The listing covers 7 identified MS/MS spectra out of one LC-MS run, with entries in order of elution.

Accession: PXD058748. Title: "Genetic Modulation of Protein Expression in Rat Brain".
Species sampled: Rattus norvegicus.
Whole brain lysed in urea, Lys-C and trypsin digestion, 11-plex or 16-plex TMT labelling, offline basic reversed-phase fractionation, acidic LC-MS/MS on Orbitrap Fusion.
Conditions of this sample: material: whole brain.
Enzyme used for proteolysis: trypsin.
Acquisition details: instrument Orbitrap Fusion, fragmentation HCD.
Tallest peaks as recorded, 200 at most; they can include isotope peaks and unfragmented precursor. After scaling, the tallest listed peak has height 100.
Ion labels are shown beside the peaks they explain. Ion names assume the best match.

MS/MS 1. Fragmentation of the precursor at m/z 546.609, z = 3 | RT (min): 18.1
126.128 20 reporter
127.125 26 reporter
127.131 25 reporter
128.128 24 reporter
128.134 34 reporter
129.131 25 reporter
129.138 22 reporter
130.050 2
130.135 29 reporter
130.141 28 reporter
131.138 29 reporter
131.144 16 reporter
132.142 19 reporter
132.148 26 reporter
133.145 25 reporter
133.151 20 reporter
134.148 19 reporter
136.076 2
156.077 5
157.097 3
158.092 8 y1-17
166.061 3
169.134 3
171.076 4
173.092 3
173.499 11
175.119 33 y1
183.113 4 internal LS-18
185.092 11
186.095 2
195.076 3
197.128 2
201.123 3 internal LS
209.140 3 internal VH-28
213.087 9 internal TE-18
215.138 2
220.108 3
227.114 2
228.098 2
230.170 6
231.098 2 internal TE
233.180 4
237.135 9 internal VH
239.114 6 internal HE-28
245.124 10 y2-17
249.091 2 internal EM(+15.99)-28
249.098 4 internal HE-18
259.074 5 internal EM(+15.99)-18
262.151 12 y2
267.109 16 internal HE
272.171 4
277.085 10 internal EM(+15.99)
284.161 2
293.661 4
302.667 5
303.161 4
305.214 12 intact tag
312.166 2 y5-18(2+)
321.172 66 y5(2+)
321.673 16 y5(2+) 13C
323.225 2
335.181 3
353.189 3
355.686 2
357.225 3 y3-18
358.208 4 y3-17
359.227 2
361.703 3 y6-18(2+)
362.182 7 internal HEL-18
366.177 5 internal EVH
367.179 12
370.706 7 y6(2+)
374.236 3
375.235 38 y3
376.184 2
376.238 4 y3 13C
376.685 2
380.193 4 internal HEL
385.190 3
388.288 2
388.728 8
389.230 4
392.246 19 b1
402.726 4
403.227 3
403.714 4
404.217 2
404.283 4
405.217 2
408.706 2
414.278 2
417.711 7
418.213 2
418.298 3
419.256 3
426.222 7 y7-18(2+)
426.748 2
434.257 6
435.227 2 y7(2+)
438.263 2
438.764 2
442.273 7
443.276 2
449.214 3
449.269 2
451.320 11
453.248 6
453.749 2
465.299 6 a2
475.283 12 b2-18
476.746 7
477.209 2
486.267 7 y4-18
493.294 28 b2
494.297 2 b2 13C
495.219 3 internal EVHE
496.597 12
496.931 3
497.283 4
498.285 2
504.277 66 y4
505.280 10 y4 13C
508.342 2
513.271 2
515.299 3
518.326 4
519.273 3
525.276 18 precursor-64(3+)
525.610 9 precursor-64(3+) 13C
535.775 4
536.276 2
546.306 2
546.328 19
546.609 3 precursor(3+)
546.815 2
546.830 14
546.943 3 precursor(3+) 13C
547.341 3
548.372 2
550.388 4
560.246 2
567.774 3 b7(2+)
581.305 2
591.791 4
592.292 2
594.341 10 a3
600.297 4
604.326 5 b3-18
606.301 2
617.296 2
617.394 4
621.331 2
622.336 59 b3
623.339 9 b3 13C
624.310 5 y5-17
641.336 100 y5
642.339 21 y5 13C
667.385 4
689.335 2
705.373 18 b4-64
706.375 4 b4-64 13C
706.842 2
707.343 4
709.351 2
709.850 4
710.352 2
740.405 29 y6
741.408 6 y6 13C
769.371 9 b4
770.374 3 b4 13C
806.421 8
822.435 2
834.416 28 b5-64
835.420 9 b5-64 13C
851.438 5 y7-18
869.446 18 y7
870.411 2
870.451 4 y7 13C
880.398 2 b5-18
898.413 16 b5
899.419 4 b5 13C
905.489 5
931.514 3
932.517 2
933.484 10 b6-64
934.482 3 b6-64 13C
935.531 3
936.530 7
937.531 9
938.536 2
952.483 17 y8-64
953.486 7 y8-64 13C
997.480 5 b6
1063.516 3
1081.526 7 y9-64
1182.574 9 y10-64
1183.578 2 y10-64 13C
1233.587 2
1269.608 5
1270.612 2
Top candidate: (+304.21)-STEM(+15.99)EVHELSR
Posterior probability: 0.99
Modified residues: a TMTpro tag on the N-terminus and oxidation on M4
Chemical formula: C61[13C]7H113N17[15N]2O25S
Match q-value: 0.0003
Source protein: Phosphatase and actin regulator 1 (Phactr1, P62024)
Observed mass: 1636.805 Da

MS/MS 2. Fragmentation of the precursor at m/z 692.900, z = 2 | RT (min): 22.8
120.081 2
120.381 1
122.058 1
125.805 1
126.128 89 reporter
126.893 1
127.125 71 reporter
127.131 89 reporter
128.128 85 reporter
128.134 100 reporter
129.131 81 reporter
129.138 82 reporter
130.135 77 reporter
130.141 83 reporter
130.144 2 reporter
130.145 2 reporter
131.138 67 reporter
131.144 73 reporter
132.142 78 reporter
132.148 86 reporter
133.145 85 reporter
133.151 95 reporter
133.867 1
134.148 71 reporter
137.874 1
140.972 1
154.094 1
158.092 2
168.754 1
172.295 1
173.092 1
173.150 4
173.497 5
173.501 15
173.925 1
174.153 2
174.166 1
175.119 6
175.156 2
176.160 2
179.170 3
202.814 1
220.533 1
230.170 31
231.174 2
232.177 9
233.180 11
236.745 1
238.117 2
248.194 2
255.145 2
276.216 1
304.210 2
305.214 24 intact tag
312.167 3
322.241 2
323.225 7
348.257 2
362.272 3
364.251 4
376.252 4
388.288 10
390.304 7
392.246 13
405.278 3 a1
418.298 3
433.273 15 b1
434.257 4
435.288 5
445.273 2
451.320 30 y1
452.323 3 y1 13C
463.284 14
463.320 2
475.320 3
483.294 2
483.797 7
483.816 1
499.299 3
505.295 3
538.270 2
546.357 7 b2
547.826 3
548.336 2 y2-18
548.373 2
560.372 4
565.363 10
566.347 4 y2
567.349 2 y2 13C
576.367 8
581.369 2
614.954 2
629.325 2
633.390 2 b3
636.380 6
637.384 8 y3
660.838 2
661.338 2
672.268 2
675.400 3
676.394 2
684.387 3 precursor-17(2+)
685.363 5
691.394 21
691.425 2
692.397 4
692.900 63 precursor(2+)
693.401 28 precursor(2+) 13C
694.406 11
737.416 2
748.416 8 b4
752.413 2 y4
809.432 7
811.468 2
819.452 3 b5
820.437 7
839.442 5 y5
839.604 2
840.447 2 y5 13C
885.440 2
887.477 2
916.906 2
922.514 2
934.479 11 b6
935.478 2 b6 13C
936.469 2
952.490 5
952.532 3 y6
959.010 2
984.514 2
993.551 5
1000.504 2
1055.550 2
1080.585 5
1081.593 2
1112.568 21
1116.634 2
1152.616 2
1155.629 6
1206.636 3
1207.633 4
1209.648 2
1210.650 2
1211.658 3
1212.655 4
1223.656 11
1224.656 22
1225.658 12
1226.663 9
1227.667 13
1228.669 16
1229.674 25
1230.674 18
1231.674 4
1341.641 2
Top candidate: (+304.21)-QLSDADK(+304.21)
Posterior probability: 0.99
Modified residues: a TMTpro tag on the N-terminus and a TMTpro tag on K7
Chemical formula: C47[13C]14H103N11[15N]4O20
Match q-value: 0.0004
Source protein: TIAM Rac1 associated GEF 1 (Tiam1, A0ABK0LCY7)
Observed mass: 1383.785 Da

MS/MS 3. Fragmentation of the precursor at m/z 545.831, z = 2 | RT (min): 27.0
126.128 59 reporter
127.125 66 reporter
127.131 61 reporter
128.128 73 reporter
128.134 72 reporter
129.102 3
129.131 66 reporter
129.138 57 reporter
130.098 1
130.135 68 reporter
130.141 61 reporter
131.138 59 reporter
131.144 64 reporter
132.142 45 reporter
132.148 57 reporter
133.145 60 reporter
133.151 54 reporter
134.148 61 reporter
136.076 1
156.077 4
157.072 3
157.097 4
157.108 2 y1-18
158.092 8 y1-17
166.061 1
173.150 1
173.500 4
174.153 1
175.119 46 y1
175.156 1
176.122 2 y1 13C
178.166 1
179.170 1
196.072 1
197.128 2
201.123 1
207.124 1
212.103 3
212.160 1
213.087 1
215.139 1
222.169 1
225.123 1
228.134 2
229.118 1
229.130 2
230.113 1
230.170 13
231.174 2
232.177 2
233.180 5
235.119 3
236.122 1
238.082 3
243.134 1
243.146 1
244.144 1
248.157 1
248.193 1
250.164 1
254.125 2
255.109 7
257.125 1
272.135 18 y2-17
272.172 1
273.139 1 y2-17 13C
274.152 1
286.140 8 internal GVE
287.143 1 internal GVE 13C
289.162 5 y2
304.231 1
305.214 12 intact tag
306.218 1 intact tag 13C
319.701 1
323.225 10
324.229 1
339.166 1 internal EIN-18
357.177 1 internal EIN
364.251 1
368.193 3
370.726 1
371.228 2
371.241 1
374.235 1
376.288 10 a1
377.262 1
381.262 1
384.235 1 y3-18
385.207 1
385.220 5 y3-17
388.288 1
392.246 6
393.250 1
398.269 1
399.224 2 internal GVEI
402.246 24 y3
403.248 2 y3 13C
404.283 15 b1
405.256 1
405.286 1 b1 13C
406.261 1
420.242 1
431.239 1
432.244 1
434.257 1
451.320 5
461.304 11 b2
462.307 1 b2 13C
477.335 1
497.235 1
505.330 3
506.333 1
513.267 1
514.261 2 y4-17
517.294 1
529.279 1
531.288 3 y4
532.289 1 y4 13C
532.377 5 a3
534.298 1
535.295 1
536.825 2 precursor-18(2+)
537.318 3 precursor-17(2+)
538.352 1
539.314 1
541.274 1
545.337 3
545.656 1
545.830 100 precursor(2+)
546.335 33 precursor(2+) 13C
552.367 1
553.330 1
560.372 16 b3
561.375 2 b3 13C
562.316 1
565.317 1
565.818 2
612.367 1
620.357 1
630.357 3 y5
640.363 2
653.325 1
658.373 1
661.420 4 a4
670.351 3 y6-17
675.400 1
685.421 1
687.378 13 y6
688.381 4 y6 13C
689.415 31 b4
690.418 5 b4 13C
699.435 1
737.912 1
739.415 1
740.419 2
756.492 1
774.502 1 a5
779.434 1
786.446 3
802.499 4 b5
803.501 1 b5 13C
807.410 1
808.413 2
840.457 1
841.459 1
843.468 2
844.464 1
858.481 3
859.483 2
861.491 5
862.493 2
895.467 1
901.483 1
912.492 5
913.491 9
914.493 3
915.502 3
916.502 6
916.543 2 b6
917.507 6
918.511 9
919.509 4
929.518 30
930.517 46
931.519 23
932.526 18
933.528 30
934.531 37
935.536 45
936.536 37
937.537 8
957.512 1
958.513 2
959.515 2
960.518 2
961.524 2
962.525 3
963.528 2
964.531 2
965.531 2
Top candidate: (+304.21)-VGVEINR
Posterior probability: 0.99
Modified residues: a TMTpro tag on the N-terminus
Chemical formula: C41[13C]7H84N12[15N]2O14
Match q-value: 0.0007
Source protein: SEC23-interacting protein (Sec23ip, A6IA18)
Observed mass: 1089.647 Da

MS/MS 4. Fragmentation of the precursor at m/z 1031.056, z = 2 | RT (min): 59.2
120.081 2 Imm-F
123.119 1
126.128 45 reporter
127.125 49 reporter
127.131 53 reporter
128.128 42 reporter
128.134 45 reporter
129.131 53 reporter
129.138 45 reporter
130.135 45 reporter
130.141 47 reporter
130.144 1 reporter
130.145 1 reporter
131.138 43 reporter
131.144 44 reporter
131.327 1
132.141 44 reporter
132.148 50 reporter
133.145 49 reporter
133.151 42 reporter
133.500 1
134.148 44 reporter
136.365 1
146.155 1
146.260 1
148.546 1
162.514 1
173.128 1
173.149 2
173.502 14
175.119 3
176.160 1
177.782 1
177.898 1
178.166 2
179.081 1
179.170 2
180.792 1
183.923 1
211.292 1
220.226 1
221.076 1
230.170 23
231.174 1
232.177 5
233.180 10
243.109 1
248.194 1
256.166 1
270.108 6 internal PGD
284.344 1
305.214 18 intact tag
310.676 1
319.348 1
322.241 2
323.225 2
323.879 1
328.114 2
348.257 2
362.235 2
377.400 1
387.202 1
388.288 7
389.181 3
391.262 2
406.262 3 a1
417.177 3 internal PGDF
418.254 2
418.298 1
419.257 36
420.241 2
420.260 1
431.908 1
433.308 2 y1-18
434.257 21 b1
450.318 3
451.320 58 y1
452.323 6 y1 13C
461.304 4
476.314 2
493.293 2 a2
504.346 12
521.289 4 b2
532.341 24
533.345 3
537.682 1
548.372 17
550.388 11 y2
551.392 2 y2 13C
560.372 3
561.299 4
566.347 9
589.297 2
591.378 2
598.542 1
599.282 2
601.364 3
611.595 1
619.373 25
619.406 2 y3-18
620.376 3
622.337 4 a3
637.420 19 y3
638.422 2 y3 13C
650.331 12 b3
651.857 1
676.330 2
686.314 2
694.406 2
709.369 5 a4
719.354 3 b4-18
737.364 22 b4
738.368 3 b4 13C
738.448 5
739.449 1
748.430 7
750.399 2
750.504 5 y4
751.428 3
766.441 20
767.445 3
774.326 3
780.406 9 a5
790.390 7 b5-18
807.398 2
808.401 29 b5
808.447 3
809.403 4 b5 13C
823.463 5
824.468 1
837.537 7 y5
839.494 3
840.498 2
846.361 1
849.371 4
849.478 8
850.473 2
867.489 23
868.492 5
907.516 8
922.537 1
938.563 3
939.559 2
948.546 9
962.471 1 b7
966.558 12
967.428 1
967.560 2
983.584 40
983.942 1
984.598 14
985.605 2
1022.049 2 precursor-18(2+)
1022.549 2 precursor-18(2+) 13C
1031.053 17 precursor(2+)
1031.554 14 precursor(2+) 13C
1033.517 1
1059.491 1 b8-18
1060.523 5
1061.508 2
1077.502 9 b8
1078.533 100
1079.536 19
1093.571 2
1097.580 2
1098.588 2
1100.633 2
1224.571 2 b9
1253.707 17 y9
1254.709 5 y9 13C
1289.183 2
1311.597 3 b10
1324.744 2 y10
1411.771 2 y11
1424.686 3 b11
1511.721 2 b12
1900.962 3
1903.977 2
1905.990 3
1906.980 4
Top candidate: (+304.21)-ESESAPGDFSLSVK(+304.21)
Posterior probability: 0.99
Modified residues: a TMTpro tag on the N-terminus and a TMTpro tag on K14
Chemical formula: C78[13C]14H147N17[15N]4O31
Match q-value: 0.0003
Source protein: Growth factor receptor-bound protein 2 (Grb2, P62994)
Observed mass: 2060.097 Da

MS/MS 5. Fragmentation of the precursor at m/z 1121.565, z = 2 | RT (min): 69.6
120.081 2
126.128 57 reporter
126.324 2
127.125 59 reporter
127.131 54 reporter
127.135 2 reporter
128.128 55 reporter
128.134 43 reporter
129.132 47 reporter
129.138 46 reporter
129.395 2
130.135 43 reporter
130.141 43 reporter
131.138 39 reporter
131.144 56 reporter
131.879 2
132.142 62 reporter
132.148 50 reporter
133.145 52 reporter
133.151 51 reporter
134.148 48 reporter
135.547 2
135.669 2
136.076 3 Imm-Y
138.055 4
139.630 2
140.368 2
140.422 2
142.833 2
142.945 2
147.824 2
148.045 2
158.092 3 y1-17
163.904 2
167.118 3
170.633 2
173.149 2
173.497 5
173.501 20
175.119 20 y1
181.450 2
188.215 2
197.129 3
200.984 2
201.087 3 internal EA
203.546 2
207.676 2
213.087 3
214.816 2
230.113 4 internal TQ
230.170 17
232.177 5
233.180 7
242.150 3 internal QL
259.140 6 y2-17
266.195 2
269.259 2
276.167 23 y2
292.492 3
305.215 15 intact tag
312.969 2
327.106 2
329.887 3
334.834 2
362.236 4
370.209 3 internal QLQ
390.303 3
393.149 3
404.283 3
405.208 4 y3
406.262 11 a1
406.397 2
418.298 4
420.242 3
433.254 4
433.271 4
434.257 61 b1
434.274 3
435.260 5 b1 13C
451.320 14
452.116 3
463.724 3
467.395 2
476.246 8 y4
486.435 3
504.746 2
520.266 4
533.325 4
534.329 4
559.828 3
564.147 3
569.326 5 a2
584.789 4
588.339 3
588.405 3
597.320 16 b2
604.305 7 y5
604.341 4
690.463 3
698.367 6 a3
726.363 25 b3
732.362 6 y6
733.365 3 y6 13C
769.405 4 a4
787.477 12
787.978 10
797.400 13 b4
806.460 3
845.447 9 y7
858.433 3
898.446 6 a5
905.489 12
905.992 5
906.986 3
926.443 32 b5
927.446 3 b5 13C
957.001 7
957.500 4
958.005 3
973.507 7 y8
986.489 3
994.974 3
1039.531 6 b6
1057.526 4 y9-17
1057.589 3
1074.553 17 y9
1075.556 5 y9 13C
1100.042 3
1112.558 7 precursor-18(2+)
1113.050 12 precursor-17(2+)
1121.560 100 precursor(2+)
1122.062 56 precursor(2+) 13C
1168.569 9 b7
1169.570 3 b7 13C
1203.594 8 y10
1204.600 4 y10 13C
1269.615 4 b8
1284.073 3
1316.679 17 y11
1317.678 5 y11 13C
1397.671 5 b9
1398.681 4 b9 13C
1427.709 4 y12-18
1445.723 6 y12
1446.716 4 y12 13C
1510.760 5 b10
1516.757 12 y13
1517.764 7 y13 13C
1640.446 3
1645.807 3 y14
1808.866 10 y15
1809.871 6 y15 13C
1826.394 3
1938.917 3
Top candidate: (+304.21)-EYEAELETQLQQAETR
Posterior probability: 0.99
Modified residues: a TMTpro tag on the N-terminus
Chemical formula: C89[13C]7H153N23[15N]2O36
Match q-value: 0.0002
Source protein: Nuclear distribution protein nudE homolog 1 (Nde1, Q9ES39)
Observed mass: 2241.115 Da

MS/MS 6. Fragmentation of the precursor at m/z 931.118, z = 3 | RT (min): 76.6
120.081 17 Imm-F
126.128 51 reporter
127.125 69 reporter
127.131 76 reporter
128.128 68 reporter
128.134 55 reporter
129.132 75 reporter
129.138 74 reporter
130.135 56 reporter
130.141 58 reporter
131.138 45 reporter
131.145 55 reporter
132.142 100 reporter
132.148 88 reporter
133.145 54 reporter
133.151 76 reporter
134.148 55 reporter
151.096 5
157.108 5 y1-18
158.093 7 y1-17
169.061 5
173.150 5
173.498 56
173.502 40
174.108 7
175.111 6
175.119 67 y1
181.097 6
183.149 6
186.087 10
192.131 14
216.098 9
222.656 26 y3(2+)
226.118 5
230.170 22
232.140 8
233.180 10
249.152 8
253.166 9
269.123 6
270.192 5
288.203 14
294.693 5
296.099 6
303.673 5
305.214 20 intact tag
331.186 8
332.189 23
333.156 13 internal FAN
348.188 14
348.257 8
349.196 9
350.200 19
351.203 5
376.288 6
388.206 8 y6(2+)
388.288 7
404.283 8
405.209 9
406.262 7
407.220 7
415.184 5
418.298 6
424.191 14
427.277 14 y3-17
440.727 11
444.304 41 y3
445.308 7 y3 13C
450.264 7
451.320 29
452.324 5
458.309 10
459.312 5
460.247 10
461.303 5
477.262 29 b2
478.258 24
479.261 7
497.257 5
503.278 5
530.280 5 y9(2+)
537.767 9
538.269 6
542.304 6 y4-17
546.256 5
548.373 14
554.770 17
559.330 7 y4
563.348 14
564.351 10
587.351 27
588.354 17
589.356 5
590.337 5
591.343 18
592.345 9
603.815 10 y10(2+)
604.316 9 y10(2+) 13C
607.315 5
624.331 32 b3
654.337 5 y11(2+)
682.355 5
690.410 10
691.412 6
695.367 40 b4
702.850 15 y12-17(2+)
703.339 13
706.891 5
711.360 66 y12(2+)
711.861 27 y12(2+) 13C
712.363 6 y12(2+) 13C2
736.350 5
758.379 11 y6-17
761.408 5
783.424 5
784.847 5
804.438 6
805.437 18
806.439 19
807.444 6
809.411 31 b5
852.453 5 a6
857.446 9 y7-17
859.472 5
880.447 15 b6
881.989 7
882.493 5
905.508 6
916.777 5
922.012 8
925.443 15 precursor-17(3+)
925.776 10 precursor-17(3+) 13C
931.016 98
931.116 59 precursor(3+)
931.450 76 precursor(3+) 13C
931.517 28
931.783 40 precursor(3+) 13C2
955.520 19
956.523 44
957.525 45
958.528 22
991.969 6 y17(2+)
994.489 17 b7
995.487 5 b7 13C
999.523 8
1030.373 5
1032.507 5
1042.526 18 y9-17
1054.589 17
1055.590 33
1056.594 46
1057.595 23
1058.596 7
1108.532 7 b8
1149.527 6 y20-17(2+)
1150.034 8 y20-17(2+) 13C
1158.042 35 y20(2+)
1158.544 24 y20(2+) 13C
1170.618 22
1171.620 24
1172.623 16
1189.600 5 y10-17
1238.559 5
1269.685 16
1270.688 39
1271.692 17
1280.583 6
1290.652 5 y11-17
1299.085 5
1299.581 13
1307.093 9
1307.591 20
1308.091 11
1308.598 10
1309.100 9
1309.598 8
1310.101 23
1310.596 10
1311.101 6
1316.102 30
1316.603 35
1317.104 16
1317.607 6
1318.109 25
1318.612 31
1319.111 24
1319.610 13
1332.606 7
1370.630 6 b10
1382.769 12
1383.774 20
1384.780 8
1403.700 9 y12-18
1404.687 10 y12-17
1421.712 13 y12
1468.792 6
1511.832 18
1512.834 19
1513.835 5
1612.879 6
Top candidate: (+304.21)-GDFANANNFDNTFGQVSEDLRR
Posterior probability: 0.99
Modified residues: a TMTpro tag on the N-terminus
Chemical formula: C113[13C]7H180N34[15N]2O41
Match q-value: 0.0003
Source protein: Fibrinogen alpha chain (Fga, P06399)
Observed mass: 2790.332 Da

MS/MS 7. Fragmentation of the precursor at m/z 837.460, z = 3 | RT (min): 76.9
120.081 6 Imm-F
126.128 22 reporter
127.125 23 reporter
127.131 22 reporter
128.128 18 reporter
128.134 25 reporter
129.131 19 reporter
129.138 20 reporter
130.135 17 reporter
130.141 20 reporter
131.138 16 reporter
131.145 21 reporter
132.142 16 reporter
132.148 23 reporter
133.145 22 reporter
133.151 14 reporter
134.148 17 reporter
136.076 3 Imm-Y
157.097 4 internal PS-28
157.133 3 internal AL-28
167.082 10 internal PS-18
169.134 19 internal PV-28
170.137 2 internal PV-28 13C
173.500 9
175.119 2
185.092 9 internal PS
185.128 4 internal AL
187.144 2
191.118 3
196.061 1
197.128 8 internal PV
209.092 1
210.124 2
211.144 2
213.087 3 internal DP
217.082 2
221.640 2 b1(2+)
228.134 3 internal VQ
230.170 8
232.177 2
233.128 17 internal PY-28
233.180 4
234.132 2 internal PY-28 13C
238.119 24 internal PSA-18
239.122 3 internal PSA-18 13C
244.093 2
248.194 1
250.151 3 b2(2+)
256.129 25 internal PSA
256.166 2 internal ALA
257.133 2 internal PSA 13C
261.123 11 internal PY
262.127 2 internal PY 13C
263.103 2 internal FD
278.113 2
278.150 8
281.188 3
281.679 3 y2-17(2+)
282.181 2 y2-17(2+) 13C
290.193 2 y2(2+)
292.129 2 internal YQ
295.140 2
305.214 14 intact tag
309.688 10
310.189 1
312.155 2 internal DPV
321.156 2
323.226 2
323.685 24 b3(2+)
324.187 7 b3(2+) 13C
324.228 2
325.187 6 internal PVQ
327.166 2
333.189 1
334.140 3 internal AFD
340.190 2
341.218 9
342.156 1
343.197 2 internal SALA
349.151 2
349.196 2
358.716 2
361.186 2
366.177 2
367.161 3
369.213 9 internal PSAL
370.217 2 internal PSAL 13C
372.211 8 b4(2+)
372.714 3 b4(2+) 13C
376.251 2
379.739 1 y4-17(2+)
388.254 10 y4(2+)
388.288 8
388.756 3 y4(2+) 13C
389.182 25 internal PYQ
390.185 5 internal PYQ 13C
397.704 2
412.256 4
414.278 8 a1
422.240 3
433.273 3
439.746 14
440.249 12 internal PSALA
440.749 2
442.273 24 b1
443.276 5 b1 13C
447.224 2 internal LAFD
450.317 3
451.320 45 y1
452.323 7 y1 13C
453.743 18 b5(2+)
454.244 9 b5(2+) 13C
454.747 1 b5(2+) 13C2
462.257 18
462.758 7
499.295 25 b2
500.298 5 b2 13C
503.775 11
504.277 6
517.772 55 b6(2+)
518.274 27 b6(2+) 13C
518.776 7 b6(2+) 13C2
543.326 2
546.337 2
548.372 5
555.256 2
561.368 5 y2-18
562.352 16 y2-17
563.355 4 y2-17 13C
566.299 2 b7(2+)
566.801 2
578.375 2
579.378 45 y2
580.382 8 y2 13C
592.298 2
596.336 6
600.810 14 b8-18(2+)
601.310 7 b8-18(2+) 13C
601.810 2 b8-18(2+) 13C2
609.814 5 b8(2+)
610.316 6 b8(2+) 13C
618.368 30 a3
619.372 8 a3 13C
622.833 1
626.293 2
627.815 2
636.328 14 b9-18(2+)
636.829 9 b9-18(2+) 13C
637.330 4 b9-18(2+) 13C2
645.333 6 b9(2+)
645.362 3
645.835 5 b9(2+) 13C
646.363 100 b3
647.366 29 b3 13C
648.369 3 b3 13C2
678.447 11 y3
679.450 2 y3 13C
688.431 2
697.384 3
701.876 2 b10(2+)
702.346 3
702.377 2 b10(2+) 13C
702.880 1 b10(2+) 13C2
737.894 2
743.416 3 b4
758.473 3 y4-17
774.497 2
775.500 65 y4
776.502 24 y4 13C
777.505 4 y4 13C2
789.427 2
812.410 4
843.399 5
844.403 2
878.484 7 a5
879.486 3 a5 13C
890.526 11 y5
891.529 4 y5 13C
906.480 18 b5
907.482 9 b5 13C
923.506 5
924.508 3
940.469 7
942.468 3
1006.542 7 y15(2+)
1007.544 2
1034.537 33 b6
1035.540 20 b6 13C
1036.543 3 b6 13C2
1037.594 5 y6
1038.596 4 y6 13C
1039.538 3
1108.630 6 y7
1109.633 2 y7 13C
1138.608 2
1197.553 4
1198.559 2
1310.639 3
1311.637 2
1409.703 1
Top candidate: (+304.21)-HGFPYQPSALAFDPVQK(+304.21)
Posterior probability: 0.99
Modified residues: a TMTpro tag on the N-terminus and a TMTpro tag on K17
Chemical formula: C106[13C]14H178N24[15N]4O30
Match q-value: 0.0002
Source protein: Syntaxin-binding protein 5 (Stxbp5, Q9WU70)
Observed mass: 2509.358 Da